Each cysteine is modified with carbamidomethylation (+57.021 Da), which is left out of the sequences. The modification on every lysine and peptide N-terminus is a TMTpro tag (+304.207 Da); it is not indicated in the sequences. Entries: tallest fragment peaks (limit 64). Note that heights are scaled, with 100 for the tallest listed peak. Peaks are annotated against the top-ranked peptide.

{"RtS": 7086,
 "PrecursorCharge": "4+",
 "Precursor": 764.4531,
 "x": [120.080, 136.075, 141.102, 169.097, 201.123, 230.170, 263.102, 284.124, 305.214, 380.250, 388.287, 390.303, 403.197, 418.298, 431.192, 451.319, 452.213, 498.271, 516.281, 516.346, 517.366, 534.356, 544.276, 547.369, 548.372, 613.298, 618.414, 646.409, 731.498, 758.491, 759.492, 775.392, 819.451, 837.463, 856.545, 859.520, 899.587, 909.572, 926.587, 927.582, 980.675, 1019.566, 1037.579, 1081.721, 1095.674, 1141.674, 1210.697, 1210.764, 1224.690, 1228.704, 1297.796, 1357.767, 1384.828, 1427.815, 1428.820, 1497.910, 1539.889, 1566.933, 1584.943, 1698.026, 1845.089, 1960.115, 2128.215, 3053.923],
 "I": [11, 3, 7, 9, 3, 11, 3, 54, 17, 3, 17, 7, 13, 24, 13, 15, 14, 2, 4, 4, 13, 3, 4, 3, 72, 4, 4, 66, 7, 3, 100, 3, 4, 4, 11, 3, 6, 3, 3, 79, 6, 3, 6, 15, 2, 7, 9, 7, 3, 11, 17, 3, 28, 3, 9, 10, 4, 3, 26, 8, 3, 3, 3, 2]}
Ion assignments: y1 = 451.319 | y2 = 548.372 | y3 = 980.675 | y4 = 1081.721 | y5 = 1210.764 | y6 = 1297.796 | y7 = 1384.828 | y8 = 1497.910 | y9 = 1584.943 | y10 = 1698.026 | y11 = 1845.089 | y12 = 1960.115 | y14 = 2128.215 | b1 = 418.298 | b2 = 517.366 | b3 = 646.409 | b4 = 759.492 | b5 = 856.545 | b6 = 927.582 | b8 = 1095.674 | b9 = 1210.697 | b10 = 1357.767 | y9-H2O = 1566.933 | b6-H2O = 909.572 | a1 = 390.303 | a3 = 618.414 | a4 = 731.498 | a6 = 899.587 | int. PA-CO = 141.102 | int. PA = 169.097 | int. LS = 201.123 | int. DF = 263.102 | int. PAD = 284.124 | int. PADF = 431.192 | int. PAPAD = 452.213 | int. TK-H2O = 516.346 | int. TK = 534.356 | int. PADFL = 544.276 | imm F = 120.080 | whole tag = 305.214
Candidate: IVELPAPADFLSLSSETKPK
Match confidence: 99%
Chemical formula: C122[13C]21H235N25[15N]6O40; Calculated monoisotopic mass: 3053.7834 Da; Explained intensity: 84%; Bonds covered: 18 of 19; Protein's organism: Mus musculus; Observed mass: 3053.783 Da; Residues the ladder does not order: P7-A8

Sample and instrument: Species: Mus musculus. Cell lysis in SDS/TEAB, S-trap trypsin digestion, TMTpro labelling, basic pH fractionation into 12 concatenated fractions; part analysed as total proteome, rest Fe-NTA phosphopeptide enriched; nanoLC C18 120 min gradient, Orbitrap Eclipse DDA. Sample details: material: chondrocytes; extract: total protein (unenriched); fraction: 04. Digestion enzyme: trypsin.